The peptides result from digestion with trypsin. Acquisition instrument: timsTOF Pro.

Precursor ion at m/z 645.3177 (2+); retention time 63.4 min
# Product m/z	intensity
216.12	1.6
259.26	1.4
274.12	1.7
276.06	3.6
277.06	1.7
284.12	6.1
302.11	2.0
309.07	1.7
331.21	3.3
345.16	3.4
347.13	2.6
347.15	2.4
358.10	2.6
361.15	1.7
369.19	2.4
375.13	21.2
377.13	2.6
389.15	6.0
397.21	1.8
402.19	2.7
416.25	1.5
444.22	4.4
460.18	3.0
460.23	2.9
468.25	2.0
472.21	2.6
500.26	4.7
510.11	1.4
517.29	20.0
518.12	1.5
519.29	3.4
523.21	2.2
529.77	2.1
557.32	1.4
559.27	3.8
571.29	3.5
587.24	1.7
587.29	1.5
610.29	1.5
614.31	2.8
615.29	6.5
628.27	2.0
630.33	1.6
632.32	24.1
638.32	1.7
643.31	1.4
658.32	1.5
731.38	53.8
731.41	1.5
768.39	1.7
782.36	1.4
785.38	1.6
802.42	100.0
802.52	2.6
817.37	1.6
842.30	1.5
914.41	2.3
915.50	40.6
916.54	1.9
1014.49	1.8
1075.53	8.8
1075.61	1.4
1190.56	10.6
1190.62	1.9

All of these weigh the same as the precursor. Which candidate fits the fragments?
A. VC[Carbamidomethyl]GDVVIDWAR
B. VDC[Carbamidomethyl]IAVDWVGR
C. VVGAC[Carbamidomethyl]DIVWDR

B (VDC[Carbamidomethyl]IAVDWVGR).

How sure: 99%
Peak assignments: 274.12 is int C[Carbamidomethyl]I | 276.06 is int DC[Carbamidomethyl] | 331.21 is y3 | 345.16 is int C[Carbamidomethyl]IA | 347.13 is a3 | 375.13 is b3 | 389.15 is int DC[Carbamidomethyl]I | 460.18 is int DC[Carbamidomethyl]IA | 472.21 is int AVDW | 500.26 is y4-NH3 | 517.29 is y4 | 614.31 is y5-H2O | 615.29 is y5-NH3 | 630.33 is a6 | 632.32 is y5 | 658.32 is b6 | 731.38 is y6 | 785.38 is y7-NH3 | 802.42 is y7 | 915.50 is y8 | 1075.53 is y9 | 1190.56 is y10